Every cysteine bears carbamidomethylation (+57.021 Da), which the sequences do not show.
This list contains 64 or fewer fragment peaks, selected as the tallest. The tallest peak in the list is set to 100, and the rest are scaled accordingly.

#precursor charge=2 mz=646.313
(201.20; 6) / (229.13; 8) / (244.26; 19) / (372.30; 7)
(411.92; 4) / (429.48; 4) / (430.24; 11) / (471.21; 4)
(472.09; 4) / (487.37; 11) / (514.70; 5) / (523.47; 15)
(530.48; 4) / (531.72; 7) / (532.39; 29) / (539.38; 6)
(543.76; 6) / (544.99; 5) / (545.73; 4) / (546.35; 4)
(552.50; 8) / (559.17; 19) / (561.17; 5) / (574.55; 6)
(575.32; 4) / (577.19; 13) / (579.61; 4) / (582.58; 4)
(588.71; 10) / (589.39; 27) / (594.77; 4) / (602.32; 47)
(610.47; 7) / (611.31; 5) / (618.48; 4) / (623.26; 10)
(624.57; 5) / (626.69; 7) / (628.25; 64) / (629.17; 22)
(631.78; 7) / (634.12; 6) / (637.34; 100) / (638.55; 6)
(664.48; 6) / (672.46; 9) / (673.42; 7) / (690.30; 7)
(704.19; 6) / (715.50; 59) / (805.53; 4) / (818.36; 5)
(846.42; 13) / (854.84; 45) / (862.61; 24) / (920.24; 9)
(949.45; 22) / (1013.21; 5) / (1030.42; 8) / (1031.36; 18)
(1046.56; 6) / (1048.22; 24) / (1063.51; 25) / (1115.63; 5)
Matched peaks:
ion	m/z
y(2)	244.26
y(3)	372.30
y(4)	487.37
y(5)	602.32
y(6)	715.50
y(7)	862.61
y(8)	949.45
y(9)	1063.51
y(9)++	532.39
y(10)++	588.71
b(2)	229.13
b(4)	430.24
b(5)	577.19
b(6)	690.30
b(7)	805.53
b(8)	920.24
y(9)-NH3	1046.56
y(9)-H2O++	523.47
b(5)-H2O	559.17
b(6)-H2O	672.46
b(9)-H2O	1030.42
b(9)-NH3	1031.36
a(2)	201.20
precursor-H2O++	637.34
Candidate peptides:
  DLNSFLDDQPK, probability 99%
Modified residues: none
Monoisotopic mass: 1290.6092 Da
Explained intensity: 56%
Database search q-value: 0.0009
Order not shown by the fragments: P10-K11

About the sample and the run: Species of origin: Saccharomyces cerevisiae. The digestion used trypsin. Source instrument: LTQ Orbitrap. Low-resolution MS/MS; allow 0.5 m/z on fragment masses.